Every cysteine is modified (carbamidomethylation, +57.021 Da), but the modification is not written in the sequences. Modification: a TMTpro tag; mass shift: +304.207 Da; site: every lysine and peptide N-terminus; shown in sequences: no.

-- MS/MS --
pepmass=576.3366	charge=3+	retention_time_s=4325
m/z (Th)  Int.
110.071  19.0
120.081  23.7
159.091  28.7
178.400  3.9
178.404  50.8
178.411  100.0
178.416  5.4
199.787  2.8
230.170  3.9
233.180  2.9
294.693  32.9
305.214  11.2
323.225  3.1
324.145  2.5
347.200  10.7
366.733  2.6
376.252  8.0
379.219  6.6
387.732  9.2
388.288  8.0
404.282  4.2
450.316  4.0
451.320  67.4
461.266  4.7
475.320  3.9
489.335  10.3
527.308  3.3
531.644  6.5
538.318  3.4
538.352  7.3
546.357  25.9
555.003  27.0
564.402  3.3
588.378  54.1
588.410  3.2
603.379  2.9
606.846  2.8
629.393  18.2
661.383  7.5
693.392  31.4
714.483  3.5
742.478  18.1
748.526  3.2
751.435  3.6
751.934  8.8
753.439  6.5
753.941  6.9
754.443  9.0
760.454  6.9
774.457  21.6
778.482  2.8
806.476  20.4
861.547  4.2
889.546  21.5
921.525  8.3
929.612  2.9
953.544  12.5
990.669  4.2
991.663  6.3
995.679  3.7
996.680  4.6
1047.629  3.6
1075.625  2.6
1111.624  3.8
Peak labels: y1 at 451.32 | y2 at 588.38 | y2(2+) at 294.69 | b4 at 693.39 | immonium W at 159.09 | precursor-CH4SO(3+) at 555.00 | b3 at 546.36 | immonium F at 120.08 | y3 at 774.46 | b6-CH4SO at 889.55 | b5 at 806.48 | immonium H at 110.07 | b4-CH4SO at 629.39 | b5-CH4SO at 742.48 | b6 at 953.54 | whole tag at 305.21 | b2 at 489.34 | y3(2+) at 387.73 | y4 at 921.53 | b1 at 376.25 | y3-NH3(2+) at 379.22 | y4(2+) at 461.27 | a5 at 778.48 | b7-CH4SO at 1075.63 | int. WH at 324.15
Possible identities:
#1 ALGM[+15.9949]LFWHK: 0.99
Modifications: oxidation on M4; Formula: C70[13C]14H129N15[15N]4O17S; Mass error: -0.3 ppm; Matched intensity: 60%; Bonds covered: 8 of 8; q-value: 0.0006; Specificity: one end was not made by the enzyme

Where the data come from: In terms of species, the sample is from Homo sapiens. Proteins were cut into peptides with trypsin. Acquisition details: instrument Orbitrap Fusion Lumos, fragmentation HCD.